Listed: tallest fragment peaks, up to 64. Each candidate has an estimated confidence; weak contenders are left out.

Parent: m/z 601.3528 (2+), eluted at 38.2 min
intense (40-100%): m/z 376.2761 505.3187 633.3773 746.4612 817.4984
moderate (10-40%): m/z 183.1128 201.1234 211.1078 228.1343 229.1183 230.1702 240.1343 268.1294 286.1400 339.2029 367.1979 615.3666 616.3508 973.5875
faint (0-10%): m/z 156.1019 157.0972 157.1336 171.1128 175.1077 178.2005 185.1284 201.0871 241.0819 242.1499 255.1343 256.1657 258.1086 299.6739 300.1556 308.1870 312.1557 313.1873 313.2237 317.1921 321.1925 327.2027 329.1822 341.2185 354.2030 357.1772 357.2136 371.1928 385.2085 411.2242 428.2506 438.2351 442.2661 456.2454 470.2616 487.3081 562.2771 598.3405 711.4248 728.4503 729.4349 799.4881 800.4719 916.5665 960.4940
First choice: EVGVALQEK(+229.16), 99%
PTMs: a TMT 6/10/11-plex tag on K9 | Formula: C50[13C]4H93N12[15N]O17 | Precursor mass error: -0.5 ppm | Share of listed intensity explained: 85% | Bond coverage: 7 of 8 | Protein match: Aldo-keto reductase family 1 member B1 (Akr1b1, P45376) | Position in protein: 54-62 | Taxon: Mus musculus | Order taken from the database: E1-V2
Ion assignments:
mz,ion
157.0972,int. VG
157.1336,int. AL-CO
171.1128,int. VA
185.1284,int. AL
201.1234,a2
211.1078,b2-H2O
228.1343,int. GVA
229.1183,b2
230.1702,whole tag
242.1499,int. LQ
256.1657,int. VGV
258.1086,int. QE
268.1294,b3-H2O
286.1400,b3
313.1873,int. ALQ
327.2027,int. VGVA
341.2185,int. GVAL
357.2136,a4
367.1979,b4-H2O
371.1928,int. LQE
376.2761,y1
385.2085,b4
428.2506,a5
438.2351,b5-H2O
456.2454,b5
487.3081,y2-H2O
505.3187,y2
615.3666,y3-H2O
616.3508,y3-NH3
633.3773,y3
728.4503,y4-H2O
729.4349,y4-NH3
746.4612,y4
799.4881,y5-H2O
800.4719,y5-NH3
817.4984,y5
916.5665,y6
973.5875,y7

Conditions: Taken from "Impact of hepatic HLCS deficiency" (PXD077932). Sample: Mus musculus. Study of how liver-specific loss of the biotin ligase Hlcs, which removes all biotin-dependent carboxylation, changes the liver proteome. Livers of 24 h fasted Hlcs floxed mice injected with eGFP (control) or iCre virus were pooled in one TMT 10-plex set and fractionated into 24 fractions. Digestion of the proteins employed trypsin. The fragmentation method was HCD, and the measurements were made on Orbitrap Fusion Lumos.